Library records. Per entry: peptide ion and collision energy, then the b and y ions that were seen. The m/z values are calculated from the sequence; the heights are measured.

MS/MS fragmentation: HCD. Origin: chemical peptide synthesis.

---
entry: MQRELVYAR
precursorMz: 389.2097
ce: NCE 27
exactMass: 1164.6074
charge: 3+
mzs: [175.1190,205.1133,246.1561,273.1287,329.6707,409.2194,453.7614,508.2878,517.7907,545.2501,621.3719,658.3341,750.4145,757.4025]
intensities: [258,29,181,89,22,981,259,342,999,210,23,407,31,72]
ann: ["y1","y3++","y2","b4++","b5++","y3","y7++","y4","y8++","b4","y5","b5","y6","b6"]

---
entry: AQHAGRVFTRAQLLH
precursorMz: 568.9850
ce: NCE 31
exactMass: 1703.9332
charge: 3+
mzs: [156.0768,200.1030,269.1608,337.1619,493.2825,562.8073,598.3258,649.3780,662.3551,684.8966,718.8971,753.4260,775.4391]
intensities: [877,70,74,36,12,27,26,38,58,192,292,347,999]
ann: ["y1","b2","y2","b3","y8++","b10++","b11++","y11++","b12++","y12++","b13++","y13++","b14++"]

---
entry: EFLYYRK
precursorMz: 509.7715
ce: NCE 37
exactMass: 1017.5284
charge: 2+
mzs: [147.1128,277.1183,303.2139,315.1739,371.7159,390.2024,445.2502,466.2773,629.3406,742.4246,872.4301,889.4930]
intensities: [34,215,108,84,61,17,17,488,999,551,21,42]
ann: ["y1","b2","y2","y4++","y5++","b3","y6++","y3","y4","y5","b6","y6"]

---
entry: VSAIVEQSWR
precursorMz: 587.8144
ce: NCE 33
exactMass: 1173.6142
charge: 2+
mzs: [175.1190,187.1077,258.1448,353.1694,361.1983,371.2289,402.7036,448.2303,459.2456,470.2973,494.7642,576.2889,705.3315,804.3999,917.4839,988.5211,1075.5531]
intensities: [68,127,237,2,48,125,20,99,15,13,2,235,560,999,269,288,207]
ann: ["y1","b2","b3","y5++","y2","b4","y6++","y3","y7++","b5","y8++","y4","y5","y6","y7","y8","y9"]

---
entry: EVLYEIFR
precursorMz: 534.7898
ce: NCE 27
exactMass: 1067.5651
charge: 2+
mzs: [175.1190,229.1183,282.6606,322.1874,342.2024,364.1923,420.7343,435.2714,470.2686,505.2657,564.3140,634.3083,727.3774,747.3923,840.4614,939.5298]
intensities: [73,430,2,219,84,136,126,366,8,7,928,7,999,2,796,16]
ann: ["y1","b2","y4++","y2","b3","y5++","y6++","y3","y7++","b4","y4","b5","y5","b6","y6","y7"]

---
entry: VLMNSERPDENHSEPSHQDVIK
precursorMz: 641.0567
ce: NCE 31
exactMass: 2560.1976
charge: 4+
mzs: [147.1128,213.1598,260.1969,344.2002,359.2653,370.2085,426.2142,462.2509,474.2922,570.2882,602.3508,638.8177,653.9586,695.8391,696.6448,701.9945,734.9871,739.4097,740.0089,760.3604,783.6890,821.3837,826.4418,866.4003,923.4945,944.4508,980.4343,1052.5371,1101.9771,1109.5096,1139.5691]
intensities: [221,483,110,17,75,25,21,129,52,48,44,61,29,45,29,135,120,24,279,63,999,372,23,50,416,36,26,109,64,40,139]
ann: ["y1","b2","y2","b3","y3","y6++","y11+++","y8++","y4","y10++","y5","y11++","b17+++","y12++","b18+++","y18+++","b19+++","y6","y19+++","y13++","y20+++","y21+++","y7","y15++","y8","y16++","b17++","y9","b19++","y19++","y10"]

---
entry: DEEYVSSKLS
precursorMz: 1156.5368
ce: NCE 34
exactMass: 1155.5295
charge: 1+
mzs: [219.1339,245.0768,347.2289,374.1194,434.2609,521.2930,537.1827,620.3614,636.2512,723.2832,783.4247,810.3152,912.4673,938.4102,1041.5099,1051.4943]
intensities: [10,326,131,999,94,149,488,46,141,52,24,12,10,13,8,139]
ann: ["y2","b2","y3","b3","y4","y5","b4","y6","b5","b6","y7","b7","y8","b8","y9","b9"]

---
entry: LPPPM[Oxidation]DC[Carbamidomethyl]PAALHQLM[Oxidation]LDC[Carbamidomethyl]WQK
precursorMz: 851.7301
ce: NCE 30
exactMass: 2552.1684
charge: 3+
mzs: [147.1128,211.1441,275.1714,308.1969,461.2507,621.2814,667.3120,687.8183,722.8392,849.3923,943.9391,966.9545,996.4277,1066.4696,1109.5118,1123.4967,1140.0094,1172.0231,1179.5537,1220.5494,1237.5704]
intensities: [208,703,52,145,62,280,145,215,176,165,155,83,195,179,274,311,999,869,164,114,169]
ann: ["y1","b2","y2","b3","y3","y4","b6","y10++","b13++","y6","y15++","b17++","y7","b10","y8","y18++","b19++","y19++","b11","y20++","y9"]

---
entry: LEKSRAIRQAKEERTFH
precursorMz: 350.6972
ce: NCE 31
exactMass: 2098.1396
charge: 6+
mzs: [156.0768,243.1339,280.6506,303.1452,345.1719,404.1928,409.6932,434.5618,472.2565,473.7407,495.9355,509.2592,547.9692,560.2939,689.3365,818.3792]
intensities: [999,18,67,58,317,26,93,19,25,24,73,18,15,21,23,28]
ann: ["y1","b2","y4++","y2","y5++","y3","y6++","y10+++","y11+++","y7++","y12+++","y8++","y13+++","y4","y5","y6"]

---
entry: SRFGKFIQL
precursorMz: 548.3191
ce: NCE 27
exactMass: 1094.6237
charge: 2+
mzs: [132.1019,244.1404,260.1605,288.6663,362.2005,373.2445,391.2088,418.7425,448.2303,482.7718,520.3130,576.3253,723.3937,836.4777,852.4978,964.5363]
intensities: [36,106,399,15,80,75,24,240,52,356,36,251,372,999,74,42]
ann: ["y1","b2","y2","b5++","b6++","y3","b3","b7++","b4","b8++","y4","b5","b6","b7","y7","b8"]

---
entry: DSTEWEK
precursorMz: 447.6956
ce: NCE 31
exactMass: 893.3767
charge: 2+
mzs: [147.1128,203.0663,276.1554,304.1139,346.6661,433.1565,462.2347,591.2773,692.3250,779.3570]
intensities: [709,367,415,25,53,32,860,625,999,326]
ann: ["y1","b2","y2","b3","y5++","b4","y3","y4","y5","y6"]